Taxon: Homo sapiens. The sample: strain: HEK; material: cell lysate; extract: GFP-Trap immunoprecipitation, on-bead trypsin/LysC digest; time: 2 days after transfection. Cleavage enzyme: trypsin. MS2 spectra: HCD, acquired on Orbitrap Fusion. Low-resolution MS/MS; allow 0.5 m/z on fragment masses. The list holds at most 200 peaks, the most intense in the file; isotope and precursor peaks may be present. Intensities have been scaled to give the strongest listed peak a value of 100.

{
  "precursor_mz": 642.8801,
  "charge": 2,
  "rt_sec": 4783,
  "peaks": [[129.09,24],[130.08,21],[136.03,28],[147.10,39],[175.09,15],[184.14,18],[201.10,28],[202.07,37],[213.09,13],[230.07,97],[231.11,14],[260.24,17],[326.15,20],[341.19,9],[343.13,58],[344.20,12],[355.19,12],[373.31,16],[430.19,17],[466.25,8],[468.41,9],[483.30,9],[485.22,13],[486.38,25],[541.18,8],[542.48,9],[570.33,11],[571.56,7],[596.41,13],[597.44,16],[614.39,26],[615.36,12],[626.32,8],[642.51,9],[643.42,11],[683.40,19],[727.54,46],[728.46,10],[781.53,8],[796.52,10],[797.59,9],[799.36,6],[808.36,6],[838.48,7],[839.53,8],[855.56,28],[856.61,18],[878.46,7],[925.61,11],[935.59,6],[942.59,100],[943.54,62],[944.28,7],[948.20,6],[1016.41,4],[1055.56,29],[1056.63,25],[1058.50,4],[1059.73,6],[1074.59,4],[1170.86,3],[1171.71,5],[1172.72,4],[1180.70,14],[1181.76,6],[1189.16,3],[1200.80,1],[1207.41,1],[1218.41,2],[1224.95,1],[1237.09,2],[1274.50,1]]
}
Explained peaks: 129.09 is y1-H2O, 147.10 is y1, 202.07 is a2, 213.09 is b2-NH3, 230.07 is b2, 260.24 is y2, 326.15 is b3-NH3, 343.13 is b3, 355.19 is y3-H2O, 373.31 is y3, 430.19 is b4, 468.41 is y4-H2O, 486.38 is y4, 541.18 is b5-NH3, 596.41 is y5-H2O, 597.44 is y5-NH3, 614.39 is y5, 615.36 is y5 13C, 727.54 is y6, 728.46 is y6 13C, 799.36 is b7, 838.48 is y7-NH3, 855.56 is y7, 856.61 is y7 13C, 942.59 is y8, 943.54 is y8 13C, 1055.56 is y9, 1170.86 is y10
Best hit: NDLSQLQLLIK
Reliability: 99%
Competing matches: n/a
Molecular formula: C57H101N15O18
Calculated monoisotopic mass: 1283.7449 Da
Bonds covered: 10 of 10
Species: Homo sapiens
Order not fixed by the main ion series: none